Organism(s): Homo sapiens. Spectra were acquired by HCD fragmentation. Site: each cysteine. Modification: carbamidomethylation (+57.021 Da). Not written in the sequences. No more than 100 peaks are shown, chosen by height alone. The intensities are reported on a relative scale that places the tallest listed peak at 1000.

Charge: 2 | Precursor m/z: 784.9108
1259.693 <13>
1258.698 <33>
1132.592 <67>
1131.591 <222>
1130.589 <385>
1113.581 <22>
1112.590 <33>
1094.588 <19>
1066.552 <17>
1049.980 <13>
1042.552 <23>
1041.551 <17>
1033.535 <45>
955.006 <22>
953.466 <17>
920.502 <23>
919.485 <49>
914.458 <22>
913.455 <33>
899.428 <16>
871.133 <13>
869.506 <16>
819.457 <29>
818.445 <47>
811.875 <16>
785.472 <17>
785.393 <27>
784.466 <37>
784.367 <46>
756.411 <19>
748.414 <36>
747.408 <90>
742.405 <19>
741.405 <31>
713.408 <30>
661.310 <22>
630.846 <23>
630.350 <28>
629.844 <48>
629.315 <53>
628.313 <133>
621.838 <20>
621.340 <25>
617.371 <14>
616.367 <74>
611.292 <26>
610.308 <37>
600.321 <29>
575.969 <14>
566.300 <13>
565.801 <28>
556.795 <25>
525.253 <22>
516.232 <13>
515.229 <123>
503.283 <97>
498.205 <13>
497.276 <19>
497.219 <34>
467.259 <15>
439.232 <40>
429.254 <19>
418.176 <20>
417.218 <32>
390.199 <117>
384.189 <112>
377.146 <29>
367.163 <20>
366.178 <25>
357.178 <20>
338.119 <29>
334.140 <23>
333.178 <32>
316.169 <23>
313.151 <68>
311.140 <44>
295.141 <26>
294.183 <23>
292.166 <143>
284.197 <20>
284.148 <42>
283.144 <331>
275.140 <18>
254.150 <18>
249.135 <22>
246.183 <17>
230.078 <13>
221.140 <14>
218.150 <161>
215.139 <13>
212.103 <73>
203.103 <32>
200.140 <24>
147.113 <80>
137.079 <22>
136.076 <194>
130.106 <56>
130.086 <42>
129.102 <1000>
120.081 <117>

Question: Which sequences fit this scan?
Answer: FYKPNTAMLLGDAK (prob. 99%)

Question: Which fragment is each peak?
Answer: 120.081 is imm(F), 129.102 is y_1-H2O, 130.086 is y_1-NH3, 130.106 is y_1-H2O isotope, 136.076 is imm(Y), 137.079 is imm(Y) isotope, 147.113 is y_1, 200.140 is y_2-H2O, 212.103 is internal-PN, 218.150 is y_2, 283.144 is a_2, 284.148 is a_2 isotope, 284.197 is internal-LLG, 292.166 is internal-YK, 295.141 is internal-PNT-H2O, 311.140 is b_2, 313.151 is internal-PNT, 316.169 is internal-AML, 333.178 is y_3, 357.178 is internal-LGDA, 384.189 is internal-PNTA, 390.199 is y_4, 417.218 is internal-TAML, 418.176 is internal-NTAM, 429.254 is internal-AMLL, 439.232 is b_3, 503.283 is y_5, 515.229 is internal-PNTAM, 516.232 is internal-PNTAM isotope, 556.795 is y_11-H2O++, 565.801 is y_11++, 566.300 is y_11++ isotope, 610.308 is b_11-NH3++, 616.367 is y_6, 617.371 is y_6 isotope, 628.313 is internal-PNTAML, 629.315 is internal-PNTAML isotope, 629.844 is y_12++, 630.350 is y_12++ isotope, 630.846 is y_12++ 2nd isotope, 747.408 is y_7, 748.414 is y_7 isotope, 818.445 is y_8, 919.485 is y_9, 953.466 is b_8, 1033.535 is y_10, 1066.552 is b_9, 1112.590 is y_11-H2O, 1130.589 is y_11, 1131.591 is y_11 isotope, 1132.592 is y_11 2nd isotope, 1258.698 is y_12, 1259.693 is y_12 isotope

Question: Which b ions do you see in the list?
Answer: b2, b3, b8 and b9.

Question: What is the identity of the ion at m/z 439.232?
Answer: At m/z 439.232: b_3, corresponding to the first 3 residues (FYK), charge 1+.